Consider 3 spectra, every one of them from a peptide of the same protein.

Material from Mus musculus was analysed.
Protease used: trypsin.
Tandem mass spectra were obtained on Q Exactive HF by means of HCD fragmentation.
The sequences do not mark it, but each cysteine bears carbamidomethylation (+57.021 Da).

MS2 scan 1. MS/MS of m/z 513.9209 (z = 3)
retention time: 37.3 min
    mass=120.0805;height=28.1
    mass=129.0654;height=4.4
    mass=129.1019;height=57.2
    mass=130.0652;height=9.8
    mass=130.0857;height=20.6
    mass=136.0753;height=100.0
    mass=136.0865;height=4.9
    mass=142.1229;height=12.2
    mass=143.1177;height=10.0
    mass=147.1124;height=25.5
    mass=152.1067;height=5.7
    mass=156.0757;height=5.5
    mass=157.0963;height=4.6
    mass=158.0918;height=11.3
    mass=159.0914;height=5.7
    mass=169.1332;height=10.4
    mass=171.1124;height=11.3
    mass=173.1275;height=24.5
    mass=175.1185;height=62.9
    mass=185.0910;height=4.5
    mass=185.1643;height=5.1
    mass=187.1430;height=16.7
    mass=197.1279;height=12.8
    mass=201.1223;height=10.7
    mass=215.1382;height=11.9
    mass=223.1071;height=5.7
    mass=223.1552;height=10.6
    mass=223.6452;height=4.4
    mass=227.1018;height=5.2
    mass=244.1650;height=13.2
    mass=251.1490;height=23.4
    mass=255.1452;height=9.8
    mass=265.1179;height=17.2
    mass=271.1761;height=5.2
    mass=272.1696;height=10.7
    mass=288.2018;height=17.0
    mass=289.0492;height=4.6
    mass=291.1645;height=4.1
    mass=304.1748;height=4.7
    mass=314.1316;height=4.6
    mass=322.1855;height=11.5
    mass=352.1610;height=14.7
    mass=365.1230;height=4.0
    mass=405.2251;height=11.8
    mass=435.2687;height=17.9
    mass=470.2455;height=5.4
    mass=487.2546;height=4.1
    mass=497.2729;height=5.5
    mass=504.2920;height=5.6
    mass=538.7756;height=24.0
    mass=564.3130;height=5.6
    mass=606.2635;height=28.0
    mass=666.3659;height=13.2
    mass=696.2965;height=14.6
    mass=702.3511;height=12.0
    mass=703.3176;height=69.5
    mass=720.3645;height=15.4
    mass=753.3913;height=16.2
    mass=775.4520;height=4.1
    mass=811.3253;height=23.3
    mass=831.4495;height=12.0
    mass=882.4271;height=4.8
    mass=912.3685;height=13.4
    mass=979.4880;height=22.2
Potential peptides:
- HLALESSVPSCSPR (very high, 99%)
Labelled peaks: 703.3176 y6, 175.1185 y1, 606.2635 y5, 251.1490 b2, 435.2687 b4, 720.3645 b7-18, 352.1610 y6^2+, 322.1855 b3, 158.0918 y1-17, 272.1696 y2, 223.1552 a2, 255.1452 y2-17, 564.3130 b5, 304.1748 b3-18
Apparently also in the isolation window: ISYTPPESPVASHR, charge 3, m/z 514.26; its peaks: 201.1223 b2, 470.2455 y4, 666.3659 y6, 753.3913 y7, 979.4880 y9

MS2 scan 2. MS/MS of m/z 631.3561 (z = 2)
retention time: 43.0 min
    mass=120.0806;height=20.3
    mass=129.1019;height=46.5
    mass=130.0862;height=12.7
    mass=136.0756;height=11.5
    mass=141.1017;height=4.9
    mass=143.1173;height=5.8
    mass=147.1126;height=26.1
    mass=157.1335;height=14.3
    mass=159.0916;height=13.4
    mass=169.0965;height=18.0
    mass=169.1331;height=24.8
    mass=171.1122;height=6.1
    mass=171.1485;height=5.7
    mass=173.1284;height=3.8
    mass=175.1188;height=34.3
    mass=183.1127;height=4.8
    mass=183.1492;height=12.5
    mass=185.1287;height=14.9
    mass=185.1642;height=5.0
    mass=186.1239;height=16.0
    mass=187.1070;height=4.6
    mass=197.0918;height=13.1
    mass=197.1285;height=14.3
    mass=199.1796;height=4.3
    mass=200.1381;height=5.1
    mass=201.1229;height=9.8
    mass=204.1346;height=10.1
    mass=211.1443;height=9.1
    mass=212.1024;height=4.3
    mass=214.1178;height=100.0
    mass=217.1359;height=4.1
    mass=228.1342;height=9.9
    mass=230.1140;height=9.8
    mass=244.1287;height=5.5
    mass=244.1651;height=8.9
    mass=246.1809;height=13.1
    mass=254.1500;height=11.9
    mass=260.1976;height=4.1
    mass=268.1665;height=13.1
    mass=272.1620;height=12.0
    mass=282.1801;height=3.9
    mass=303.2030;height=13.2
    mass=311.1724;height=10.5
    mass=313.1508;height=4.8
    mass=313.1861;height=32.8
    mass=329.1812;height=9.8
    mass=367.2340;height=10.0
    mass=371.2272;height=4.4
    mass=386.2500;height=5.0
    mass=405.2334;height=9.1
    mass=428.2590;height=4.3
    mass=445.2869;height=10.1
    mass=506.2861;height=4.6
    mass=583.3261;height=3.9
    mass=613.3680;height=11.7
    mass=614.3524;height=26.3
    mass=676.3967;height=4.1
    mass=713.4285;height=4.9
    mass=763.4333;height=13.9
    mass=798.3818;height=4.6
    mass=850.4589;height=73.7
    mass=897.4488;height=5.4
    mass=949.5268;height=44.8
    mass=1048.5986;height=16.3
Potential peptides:
- VNVVSSTSVTLR (very high, 99%)
Labelled peaks: 214.1178 b2, 850.4589 y8, 949.5268 y9, 175.1188 y1, 313.1861 b3, 1048.5986 y10, 186.1239 a2, 763.4333 y7, 197.0918 b2-17, 676.3967 y6

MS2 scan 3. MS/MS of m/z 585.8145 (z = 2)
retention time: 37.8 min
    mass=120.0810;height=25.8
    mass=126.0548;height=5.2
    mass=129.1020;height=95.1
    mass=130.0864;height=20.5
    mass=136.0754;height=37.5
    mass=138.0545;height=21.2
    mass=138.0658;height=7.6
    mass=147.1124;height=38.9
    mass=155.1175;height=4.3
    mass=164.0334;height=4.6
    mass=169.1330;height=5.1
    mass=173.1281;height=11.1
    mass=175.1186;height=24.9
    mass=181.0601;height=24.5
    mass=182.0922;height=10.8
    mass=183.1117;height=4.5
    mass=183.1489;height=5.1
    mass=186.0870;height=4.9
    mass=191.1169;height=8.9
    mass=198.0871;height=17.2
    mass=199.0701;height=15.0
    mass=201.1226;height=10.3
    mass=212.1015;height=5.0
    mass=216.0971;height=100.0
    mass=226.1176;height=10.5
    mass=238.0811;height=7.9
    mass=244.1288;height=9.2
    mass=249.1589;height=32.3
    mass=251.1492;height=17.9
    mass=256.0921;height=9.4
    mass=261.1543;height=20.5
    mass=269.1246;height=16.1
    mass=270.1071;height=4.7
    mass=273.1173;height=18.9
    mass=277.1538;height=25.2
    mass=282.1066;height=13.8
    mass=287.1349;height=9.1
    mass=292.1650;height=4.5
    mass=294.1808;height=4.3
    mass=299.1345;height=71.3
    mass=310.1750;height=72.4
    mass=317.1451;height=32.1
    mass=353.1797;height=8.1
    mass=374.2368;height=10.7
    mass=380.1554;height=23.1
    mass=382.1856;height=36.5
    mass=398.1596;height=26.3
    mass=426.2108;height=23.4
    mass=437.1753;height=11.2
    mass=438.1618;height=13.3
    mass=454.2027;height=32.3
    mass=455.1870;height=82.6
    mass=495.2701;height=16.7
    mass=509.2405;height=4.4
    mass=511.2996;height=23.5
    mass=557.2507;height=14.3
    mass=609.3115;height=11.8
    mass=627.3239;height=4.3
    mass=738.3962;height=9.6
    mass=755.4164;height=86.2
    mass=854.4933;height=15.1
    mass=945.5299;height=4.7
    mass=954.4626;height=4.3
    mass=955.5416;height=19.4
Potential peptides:
- SQTVPFHLNK (very high, 99%)
Labelled peaks: 216.0971 b2, 129.1020 y1-18, 755.4164 y6, 299.1345 b3-18, 147.1124 y1, 382.1856 internal PFH, 317.1451 b3, 120.0810 imm. F, 511.2996 y4, 261.1543 y2, 130.0864 y1-17, 955.5416 y8, 198.0871 b2-18, 495.2701 internal PFHL, 854.4933 y7, 199.0701 b2-17, 609.3115 internal PFHLN, 374.2368 y3, 738.3962 y6-17, 244.1288 y2-17

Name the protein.
Protein TASOR 2 (Tasor2, Q5DTT3).